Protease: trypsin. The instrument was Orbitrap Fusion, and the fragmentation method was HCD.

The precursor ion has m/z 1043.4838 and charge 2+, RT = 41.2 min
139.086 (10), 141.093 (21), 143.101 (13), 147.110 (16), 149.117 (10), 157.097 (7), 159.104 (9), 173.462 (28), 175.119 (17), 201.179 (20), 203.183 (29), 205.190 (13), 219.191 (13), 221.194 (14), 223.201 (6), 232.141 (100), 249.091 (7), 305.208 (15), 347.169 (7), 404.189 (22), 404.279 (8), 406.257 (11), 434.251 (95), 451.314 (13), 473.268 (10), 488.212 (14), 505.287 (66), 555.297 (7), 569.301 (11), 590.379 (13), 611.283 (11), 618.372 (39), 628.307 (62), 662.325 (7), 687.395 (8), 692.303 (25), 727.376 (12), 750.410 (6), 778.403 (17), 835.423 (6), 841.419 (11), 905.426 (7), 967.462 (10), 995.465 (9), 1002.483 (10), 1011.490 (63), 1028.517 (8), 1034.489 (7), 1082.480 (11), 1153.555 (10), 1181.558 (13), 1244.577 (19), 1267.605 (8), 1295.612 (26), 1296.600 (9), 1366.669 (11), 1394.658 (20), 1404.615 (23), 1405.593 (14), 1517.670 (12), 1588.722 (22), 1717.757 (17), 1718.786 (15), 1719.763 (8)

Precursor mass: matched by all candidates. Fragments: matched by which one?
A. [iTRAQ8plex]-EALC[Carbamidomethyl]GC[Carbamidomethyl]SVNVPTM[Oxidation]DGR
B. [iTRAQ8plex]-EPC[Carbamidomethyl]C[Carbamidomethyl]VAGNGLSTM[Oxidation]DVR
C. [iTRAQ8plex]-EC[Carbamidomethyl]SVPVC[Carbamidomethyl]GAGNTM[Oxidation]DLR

[iTRAQ8plex]-EALC[Carbamidomethyl]GC[Carbamidomethyl]SVNVPTM[Oxidation]DGR, choice A. b and y ions that find a matching peak: 15 for A, 2 for B and 2 for C.

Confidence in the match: 0.99
Peak assignments:
175.119  y1
232.141  y2
249.091  internal TM[Oxidation]
347.169  y3
406.257  a1
434.251  b1
505.287  b2
590.379  a3
618.372  b3
628.307  y6-CH4SO
692.303  y6
727.376  y7-CH4SO
750.410  a4
778.403  b4
835.423  b5
841.419  y8-CH4SO
905.426  y8
967.462  a6
995.465  b6
1011.490  p-CH4SO++
1034.489  p-H2O++
1082.480  b7
1181.558  b8
1267.605  a9
1295.612  b9
1366.669  a10
1394.658  b10
1588.722  y15-CH4SO